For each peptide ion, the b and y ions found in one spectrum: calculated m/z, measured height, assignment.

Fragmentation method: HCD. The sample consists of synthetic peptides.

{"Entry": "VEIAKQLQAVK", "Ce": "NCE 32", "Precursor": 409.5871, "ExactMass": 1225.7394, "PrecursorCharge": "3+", "mz": [147.113,229.118,246.181,317.218,342.202,407.761,443.279,445.277,499.821,541.334,558.361,564.343,669.393,686.420,782.477,814.515,885.552,981.573], "y": [0.92,0.95,0.32,0.38,0.06,0.62,0.73,0.28,0.44,0.06,0.62,0.23,0.45,1.00,0.02,0.55,0.61,0.02], "label": ["y1","b2","y2","y3","b3","y7(2+)","y8(2+)","y4","y9(2+)","b5","y5","y10(2+)","b6","y6","b7","y7","y8","b9"]}

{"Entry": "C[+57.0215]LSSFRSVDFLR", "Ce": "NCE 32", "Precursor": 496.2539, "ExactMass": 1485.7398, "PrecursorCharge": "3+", "mz": [175.119,274.122,288.203,325.187,361.154,435.271,446.754,520.288,550.298,563.804,607.320,663.862,736.399], "y": [0.10,0.04,0.02,0.02,0.02,0.16,0.02,0.07,0.06,0.14,1.00,0.20,0.05], "label": ["y1","b2","y2","y5(2+)","b3","y3","y7(2+)","y8(2+)","y4","y9(2+)","y10(2+)","y11(2+)","y6"]}

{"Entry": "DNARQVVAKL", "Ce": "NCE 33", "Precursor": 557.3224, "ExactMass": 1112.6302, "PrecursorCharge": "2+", "mz": [132.102,230.077,260.197,293.141,301.114,329.218,331.234,342.675,392.209,427.728,430.302,442.787,457.215,491.775,499.809,585.274,684.342,783.411,854.448,884.568,982.543], "y": [0.08,0.08,0.82,0.08,0.02,0.03,0.36,0.18,0.09,0.02,0.06,0.01,0.06,0.04,0.17,0.12,0.36,0.73,1.00,0.01,0.04], "label": ["y1","b2","y2","b5(2+)","b3","y6(2+)","y3","b6(2+)","b7(2+)","b8(2+)","y4","y8(2+)","b4","b9(2+)","y9(2+)","b5","b6","b7","b8","y8","b9"]}

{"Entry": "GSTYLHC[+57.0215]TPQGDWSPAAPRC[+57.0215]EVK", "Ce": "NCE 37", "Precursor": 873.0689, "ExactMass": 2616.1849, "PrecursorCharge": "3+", "mz": [145.061,147.113,246.181,394.708,409.172,514.271,557.787,659.315,788.408,819.345,849.407,859.445,920.393,930.483,1027.535,1048.475,1114.567,1145.504,1300.647,1317.553,1472.695,1503.632,1697.806], "y": [0.03,0.15,0.07,0.06,0.06,0.31,0.11,0.26,0.32,0.11,0.07,0.19,0.32,0.18,1.00,0.06,0.37,0.06,0.10,0.16,0.05,0.05,0.05], "label": ["b2","y1","y2","y6(2+)","b4","y9(2+)","y10(2+)","b6","y6","b7","y15(2+)","y7","b8","y8","y9","y18(2+)","y10","b10","y11","b12","y13","b13","y15"]}

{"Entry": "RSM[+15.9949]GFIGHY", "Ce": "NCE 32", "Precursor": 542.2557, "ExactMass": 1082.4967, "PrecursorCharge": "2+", "mz": [182.081,298.136,319.140,376.162,383.189,391.176,448.197,451.719,489.246,595.266,693.336,708.350,765.371,902.430,927.403], "y": [0.46,0.03,0.34,0.19,0.02,0.01,0.03,0.26,0.04,0.13,0.02,0.23,1.00,0.26,0.01], "label": ["y1","b5(2+)","y2","y3","b7(2+)","b3","b4","b8(2+)","y4","b5","y6","b6","b7","b8","y8"]}

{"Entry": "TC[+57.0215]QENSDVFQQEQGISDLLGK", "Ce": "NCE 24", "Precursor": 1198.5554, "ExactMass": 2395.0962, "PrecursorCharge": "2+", "mz": [147.113,204.134,262.086,317.218,390.144,430.302,519.187,545.329,632.361,633.230,720.262,745.445,802.467,835.289,930.525,934.357,1003.987,1059.568,1068.016,1081.426,1148.031,1187.627,1209.484,1315.685,1337.543,1462.754,1466.585,1561.822,1594.644,1651.665,1676.849,1763.881,1764.749,1851.781,1877.924], "y": [0.06,0.64,0.15,0.36,0.16,0.21,0.28,0.22,1.00,0.17,0.16,0.12,0.59,0.26,0.31,0.45,0.02,0.39,0.19,0.24,0.03,0.45,0.20,0.43,0.15,0.80,0.09,0.13,0.12,0.03,0.14,0.12,0.09,0.02,0.10], "label": ["y1","y2","b2","y3","b3","y4","b4","y5","y6","b5","b6","y7","y8","b7","y9","b8","y18(2+)","y10","y19(2+)","b9","y20(2+)","y11","b10","y12","b11","y13","b12","y14","b13","b14","y15","y16","b15","b16","y17"]}

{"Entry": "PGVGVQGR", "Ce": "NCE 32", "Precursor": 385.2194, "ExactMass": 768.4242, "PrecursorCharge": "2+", "mz": [155.081,175.119,232.140,254.150,311.171,360.199,410.240,459.267,516.289,615.357,672.379], "y": [0.63,0.10,0.06,0.06,0.05,0.09,0.01,0.08,0.70,0.32,1.00], "label": ["b2","y1","y2","b3","b4","y3","b5","y4","y5","y6","y7"]}

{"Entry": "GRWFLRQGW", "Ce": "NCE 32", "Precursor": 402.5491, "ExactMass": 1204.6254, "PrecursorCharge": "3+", "mz": [205.097,214.130,262.119,400.209,408.735,472.764,501.275,546.278,547.278,659.362,660.362], "y": [0.29,0.63,0.11,0.37,0.74,0.27,0.54,0.72,1.00,0.40,0.49], "label": ["y1","b2","y2","b3","b6(2+)","b7(2+)","b8(2+)","y4","b4","y5","b5"]}

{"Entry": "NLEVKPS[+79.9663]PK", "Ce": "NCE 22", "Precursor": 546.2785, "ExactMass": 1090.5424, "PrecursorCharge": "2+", "mz": [147.113,228.134,244.166,357.177,432.715,456.245,489.257,508.217,636.312,735.380,848.391,864.423], "y": [0.14,0.95,0.70,0.52,0.22,0.44,0.50,0.77,0.52,0.93,0.19,1.00], "label": ["y1","b2","y2","b3","y7(2+)","b4","y8(2+)","y4","y5","y6","b7","y7"]}

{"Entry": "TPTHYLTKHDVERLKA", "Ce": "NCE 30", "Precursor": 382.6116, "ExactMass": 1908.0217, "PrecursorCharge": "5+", "mz": [199.108,218.150,244.171,308.692,323.182,358.227,399.563,415.740,437.258,484.270,487.335,491.612,537.298,548.317,570.981,598.841,616.378,655.383,715.446,736.915,830.473,967.532,1095.627], "y": [0.11,0.06,0.02,0.03,0.24,0.13,0.10,0.11,0.05,1.00,0.10,0.08,0.41,0.11,0.22,0.25,0.21,0.16,0.22,0.29,0.47,0.22,0.03], "label": ["b2","y2","y4(2+)","y5(2+)","y8(3+)","y6(2+)","y10(3+)","y7(2+)","y11(3+)","y8(2+)","y4","y12(3+)","y13(3+)","y9(2+)","y14(3+)","y10(2+)","y5","y11(2+)","y6","y12(2+)","y7","y8","y9"]}

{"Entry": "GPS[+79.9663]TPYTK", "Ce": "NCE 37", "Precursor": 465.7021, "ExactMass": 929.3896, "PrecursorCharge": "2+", "mz": [147.113,155.081,248.160,254.642,305.166,322.080,411.224,437.191,508.277,609.324,776.323], "y": [0.43,0.62,0.77,0.24,0.01,0.10,0.29,0.11,1.00,0.19,0.04], "label": ["y1","b2","y2","y4(2+)","y5(2+)","b3","y3","y7(2+)","y4","y5","y6"]}

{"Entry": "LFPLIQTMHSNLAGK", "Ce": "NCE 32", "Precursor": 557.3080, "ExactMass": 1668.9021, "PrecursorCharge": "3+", "mz": [147.113,204.134,261.160,275.171,358.213,363.698,479.742,502.298,543.772,589.330,600.314,656.856,705.382,726.389,857.430,958.477,1086.536,1199.620,1312.704], "y": [0.15,0.28,0.25,0.19,0.02,0.09,0.10,0.03,0.17,0.25,0.93,0.51,1.00,0.32,0.21,0.42,0.26,0.17,0.03], "label": ["y1","y2","b2","y3","b3","y7(2+)","y9(2+)","y5","y10(2+)","y6","y11(2+)","y12(2+)","y13(2+)","y7","y8","y9","y10","y11","y12"]}